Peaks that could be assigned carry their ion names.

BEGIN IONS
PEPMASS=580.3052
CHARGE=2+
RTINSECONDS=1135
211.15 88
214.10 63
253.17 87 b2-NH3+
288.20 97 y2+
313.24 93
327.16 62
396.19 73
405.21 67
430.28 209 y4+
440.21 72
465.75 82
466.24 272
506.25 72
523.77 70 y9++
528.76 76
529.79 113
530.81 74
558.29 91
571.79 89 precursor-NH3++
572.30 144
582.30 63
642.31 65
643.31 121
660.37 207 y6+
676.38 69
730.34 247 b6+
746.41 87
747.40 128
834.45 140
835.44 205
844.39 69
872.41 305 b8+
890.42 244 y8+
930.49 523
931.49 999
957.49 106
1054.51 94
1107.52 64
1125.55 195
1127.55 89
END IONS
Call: LRDDTEAAIR
Confidence: high, 99%
Could also be: n/a
Chemical formula: C47H82N16O18
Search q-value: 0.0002
Neutral mass: 1158.596 Da
Order not shown by the fragments: T5-E6, I9-R10

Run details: The sample analysed here came from Homo sapiens. Experimental condition: strain: FreeStyle 293-F; material: cells; treatment: vehicle (DMSO); time: 10 min. Digested with trypsin.